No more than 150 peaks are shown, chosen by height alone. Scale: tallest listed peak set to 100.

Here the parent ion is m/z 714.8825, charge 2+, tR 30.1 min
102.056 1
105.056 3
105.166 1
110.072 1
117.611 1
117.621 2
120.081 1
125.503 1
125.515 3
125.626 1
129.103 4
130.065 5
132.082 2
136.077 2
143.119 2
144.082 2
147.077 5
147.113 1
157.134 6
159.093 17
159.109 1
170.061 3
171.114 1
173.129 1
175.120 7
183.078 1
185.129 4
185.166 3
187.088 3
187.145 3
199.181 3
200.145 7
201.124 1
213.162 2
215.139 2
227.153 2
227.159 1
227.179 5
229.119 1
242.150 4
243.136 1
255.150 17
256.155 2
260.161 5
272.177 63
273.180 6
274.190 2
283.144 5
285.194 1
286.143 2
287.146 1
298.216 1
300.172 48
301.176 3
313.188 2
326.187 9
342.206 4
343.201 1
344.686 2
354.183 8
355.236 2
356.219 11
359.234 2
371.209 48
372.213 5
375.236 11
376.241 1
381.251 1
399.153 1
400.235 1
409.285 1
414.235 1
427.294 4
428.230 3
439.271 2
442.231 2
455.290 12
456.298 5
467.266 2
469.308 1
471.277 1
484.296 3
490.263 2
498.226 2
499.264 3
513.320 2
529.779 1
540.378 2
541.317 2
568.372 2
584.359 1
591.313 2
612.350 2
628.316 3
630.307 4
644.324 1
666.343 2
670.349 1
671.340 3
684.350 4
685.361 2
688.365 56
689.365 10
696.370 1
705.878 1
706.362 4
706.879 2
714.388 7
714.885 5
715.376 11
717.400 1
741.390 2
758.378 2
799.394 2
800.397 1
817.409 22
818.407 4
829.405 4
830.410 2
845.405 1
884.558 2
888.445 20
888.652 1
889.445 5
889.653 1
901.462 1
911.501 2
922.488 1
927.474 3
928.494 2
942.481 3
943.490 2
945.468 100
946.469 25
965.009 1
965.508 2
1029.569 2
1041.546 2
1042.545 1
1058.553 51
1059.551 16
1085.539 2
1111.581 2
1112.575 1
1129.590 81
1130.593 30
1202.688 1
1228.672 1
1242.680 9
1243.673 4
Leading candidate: WLALGAEPTDTVR (confident)
Molecular formula: C64H101N17O20
Mass error: +6.7 ppm
Share of listed intensity explained: 73%
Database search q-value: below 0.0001
From protein: Small ribosomal subunit protein bS16 (rpsP, P62229)
Protein's organism: Nitratidesulfovibrio vulgaris
Order not fixed by the main ion series: none
Identified fragments: Imm-E (102.056) | int LG-CO (143.119) | int LA-CO (157.134) | Imm-W (159.093) | int LG (171.114) | int TV-CO (173.129) | y1 (175.120) | int LA (185.129) | int TV (201.124) | int ALG (242.150) | a2 (272.177) | a2 isotope (273.180) | y2 (274.190) | int LAL (298.216) | b2 (300.172) | b2 isotope (301.176) | int ALGA (313.188) | y6^2 (344.686) | int LALG (355.236) | b3 (371.209) | b3 isotope (372.213) | y3 (375.236) | y3 isotope (376.241) | a4 (456.298) | b4 (484.296) | y4 (490.263) | a5 (513.320) | y10^2 (529.779) | b5 (541.317) | a6 (584.359) | y5 (591.313) | b6 (612.350) | y6-H2O (670.349) | y6-NH3 (671.340) | y6 (688.365) | y6 isotope (689.365) | prec-H2O^2 (705.878) | prec-NH3^2 (706.362) | prec^2 (714.885) | b7 (741.390) | y7-H2O (799.394) | y7-H2O isotope (800.397) | y7 (817.409) | y7 isotope (818.407) | y8 (888.445) | y8 isotope (889.445) | y9 (945.468) | y9 isotope (946.469) | y10 (1058.553) | y10 isotope (1059.551) | y11-H2O (1111.581) | y11-H2O isotope (1112.575) | y11 (1129.590) | y11 isotope (1130.593) | y12 (1242.680) | y12 isotope (1243.673)

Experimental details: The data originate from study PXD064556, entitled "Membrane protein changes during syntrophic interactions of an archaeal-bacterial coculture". The study covers Nitratidesulfovibrio vulgaris str. Hildenborough and Methanococcus maripaludis S2. The sample: material: whole cells; medium: CCMA medium, anaerobic, 37 °C; time: stationary phase. Proteolysis was carried out with trypsin. Acquired on Orbitrap Exploris 480 with HCD.